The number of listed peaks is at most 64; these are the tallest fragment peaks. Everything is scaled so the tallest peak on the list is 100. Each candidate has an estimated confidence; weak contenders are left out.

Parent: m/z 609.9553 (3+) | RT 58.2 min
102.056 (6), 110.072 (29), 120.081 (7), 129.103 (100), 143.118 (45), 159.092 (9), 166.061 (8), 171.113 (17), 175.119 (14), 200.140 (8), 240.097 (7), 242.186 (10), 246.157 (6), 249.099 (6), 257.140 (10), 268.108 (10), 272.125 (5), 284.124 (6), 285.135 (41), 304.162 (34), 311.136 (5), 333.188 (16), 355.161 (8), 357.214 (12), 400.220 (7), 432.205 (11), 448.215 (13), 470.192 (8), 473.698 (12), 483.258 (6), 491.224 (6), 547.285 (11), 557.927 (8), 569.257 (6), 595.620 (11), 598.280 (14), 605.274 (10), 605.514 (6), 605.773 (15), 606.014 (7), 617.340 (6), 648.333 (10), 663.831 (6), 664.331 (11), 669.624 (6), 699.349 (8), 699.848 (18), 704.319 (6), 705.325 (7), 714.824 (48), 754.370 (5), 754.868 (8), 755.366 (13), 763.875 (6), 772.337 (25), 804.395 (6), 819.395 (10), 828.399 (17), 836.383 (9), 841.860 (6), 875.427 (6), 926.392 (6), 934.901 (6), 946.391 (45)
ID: [+43.0058]-IKDPDAAKPEDWDER (75%); else IK[+43.0058]DPDAAKPEDWDER (10%); else other (15%)
Protein's organism: Mus musculus
Fragment matches under the best match: a1 = 129.103, y12(2+) = 714.824, y7 = 946.391, y2 = 304.162, y13(2+) = 772.337, y1 = 175.119, y7(2+) = 473.698, y4 = 605.274, y14(2+) = 836.383, W immonium = 159.092, y14(3+) = 557.927, internal PDAA = 355.161, b3 = 400.220, internal PDA = 284.124, internal PDAAK = 483.258, E immonium = 102.056, b7 = 754.370

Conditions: The sample is from Mus musculus. Conditions of this sample: genotype: wild type; health: healthy. Proteins were digested with trypsin. Instrument = Q Exactive HF-X; fragmentation = HCD.